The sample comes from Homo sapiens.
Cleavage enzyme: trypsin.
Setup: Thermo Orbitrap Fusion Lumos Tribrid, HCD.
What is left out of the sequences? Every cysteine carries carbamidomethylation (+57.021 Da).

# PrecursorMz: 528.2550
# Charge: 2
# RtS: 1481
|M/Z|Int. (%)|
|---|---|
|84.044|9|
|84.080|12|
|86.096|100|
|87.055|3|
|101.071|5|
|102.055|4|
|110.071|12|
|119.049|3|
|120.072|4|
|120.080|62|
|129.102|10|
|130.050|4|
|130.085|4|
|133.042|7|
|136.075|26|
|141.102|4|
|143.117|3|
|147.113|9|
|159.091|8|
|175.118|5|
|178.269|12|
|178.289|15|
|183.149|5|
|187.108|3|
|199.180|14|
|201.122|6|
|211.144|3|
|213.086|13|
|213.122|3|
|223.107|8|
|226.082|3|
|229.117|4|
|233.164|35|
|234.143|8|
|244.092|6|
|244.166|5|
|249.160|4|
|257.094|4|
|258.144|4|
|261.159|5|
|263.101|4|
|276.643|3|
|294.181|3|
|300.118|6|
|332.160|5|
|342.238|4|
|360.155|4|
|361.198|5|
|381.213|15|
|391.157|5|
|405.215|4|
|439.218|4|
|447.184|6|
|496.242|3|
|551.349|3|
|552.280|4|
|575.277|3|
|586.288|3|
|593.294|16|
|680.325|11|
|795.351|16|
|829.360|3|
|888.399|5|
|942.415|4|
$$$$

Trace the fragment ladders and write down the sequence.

The 2+ precursor ion, m/z 528.2550, has neutral mass 1054.495 Da.

y-ion ladder, read starting at the C-terminus, from H2O plus a proton (19.018):
y1 147.113: +128.095 = K
y2 234.143: +87.030 = S
y3 381.213: +147.070 = F
y4 496.242: +115.029 = D
y5 593.294: +97.052 = P
y6 680.325: +87.031 = S
y7 795.351: +115.026 = D
y8 942.415: +147.064 = F
Delta (MH+ - last y): 113.09 = L/I

We match the spectrum to LFDSPDFSK, calculated mass 1054.497 Da. The steps do not tell L from I, so the letters chosen there are not shown by the ladders.

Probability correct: 0.99
Annotated peaks: 84.080: immonium K-17; 86.096: immonium L/I; 120.080: immonium F; 129.102: y1-18; 130.085: y1-17; 147.113: y1; 213.086: int PD; 233.164: a2; 234.143: y2; 261.159: b2; 263.101: int FD; 300.118: int DSP; 360.155: int PDF; 381.213: y3; 447.184: int FDSP; 496.242: y4; 575.277: y5-18; 593.294: y5; 680.325: y6; 795.351: y7; 942.415: y8